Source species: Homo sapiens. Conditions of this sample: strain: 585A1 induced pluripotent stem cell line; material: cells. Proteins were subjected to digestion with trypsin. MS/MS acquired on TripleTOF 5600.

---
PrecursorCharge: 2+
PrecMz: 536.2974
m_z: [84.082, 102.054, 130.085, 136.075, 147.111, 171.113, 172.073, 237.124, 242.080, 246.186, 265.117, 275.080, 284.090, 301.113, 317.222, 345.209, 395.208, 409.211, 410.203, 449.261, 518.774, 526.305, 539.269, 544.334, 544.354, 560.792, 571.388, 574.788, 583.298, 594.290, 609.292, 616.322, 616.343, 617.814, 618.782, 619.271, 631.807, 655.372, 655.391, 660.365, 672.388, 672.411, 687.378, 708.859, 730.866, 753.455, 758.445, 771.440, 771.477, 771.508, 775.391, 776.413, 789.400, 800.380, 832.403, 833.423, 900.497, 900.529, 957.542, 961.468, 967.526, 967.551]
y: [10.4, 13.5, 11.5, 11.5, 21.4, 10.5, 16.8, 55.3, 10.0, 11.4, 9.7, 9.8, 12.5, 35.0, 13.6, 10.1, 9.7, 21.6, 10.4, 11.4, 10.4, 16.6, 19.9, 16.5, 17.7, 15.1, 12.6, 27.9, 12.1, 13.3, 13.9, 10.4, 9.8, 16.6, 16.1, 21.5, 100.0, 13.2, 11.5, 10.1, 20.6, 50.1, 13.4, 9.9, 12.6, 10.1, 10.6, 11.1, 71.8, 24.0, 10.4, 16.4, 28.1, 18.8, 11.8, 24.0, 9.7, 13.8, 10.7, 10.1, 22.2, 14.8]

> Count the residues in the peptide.
10 residues long.

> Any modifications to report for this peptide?
Nope.

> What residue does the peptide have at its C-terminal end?
K (lysine).

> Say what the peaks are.
y1 147.111
y2 246.186
y3 317.222
y5 544.354
y6 672.411
y7 771.477
y8 900.529
y9 957.542
b2 172.073
b3 301.113
y1-NH3 130.085
y6-NH3 655.372
b3-NH3 284.090
imm. K-NH3 84.082

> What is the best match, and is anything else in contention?
NGEVQNLAVK (prob. 90%)

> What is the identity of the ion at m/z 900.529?
What appears at m/z 900.529 is y8, namely the last 8 residues (EVQNLAVK), charge 1+.

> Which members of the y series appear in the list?
y1, y2, y3, y5, y6, y7, y8 and y9.